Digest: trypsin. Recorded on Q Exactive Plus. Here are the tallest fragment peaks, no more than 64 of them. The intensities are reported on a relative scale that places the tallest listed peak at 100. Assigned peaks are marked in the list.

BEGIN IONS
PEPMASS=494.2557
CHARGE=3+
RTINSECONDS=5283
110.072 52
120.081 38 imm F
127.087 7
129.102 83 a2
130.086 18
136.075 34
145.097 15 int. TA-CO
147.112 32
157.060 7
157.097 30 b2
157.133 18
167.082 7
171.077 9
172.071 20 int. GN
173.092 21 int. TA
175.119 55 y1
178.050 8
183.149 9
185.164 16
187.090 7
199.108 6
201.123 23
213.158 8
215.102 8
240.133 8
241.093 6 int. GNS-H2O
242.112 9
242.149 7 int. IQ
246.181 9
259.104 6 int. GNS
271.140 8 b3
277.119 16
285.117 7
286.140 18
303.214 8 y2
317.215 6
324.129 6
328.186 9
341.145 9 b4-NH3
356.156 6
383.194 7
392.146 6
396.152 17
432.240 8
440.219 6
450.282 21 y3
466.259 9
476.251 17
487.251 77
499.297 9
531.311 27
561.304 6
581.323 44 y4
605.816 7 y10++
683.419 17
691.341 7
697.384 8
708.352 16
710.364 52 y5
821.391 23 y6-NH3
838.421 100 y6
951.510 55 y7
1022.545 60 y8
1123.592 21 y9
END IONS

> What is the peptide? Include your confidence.
VGNSTAIQEMFKR
Chance of being right: 99%
Other contenders: nothing close

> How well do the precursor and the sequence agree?
Taking 494.2574 as the calculated m/z, the error equals -3.5 ppm.

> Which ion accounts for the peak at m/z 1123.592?
m/z 1123.592, ion y9, the last 9 residues (TAIQEMFKR), charge 1+.

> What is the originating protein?
Tubulin beta chain (PBANKA_1206900, A0A509ATN3), residues 368 to 380.

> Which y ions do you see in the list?
y1, y2, y3, y4, y5, y6, y7, y8, y9 and y10.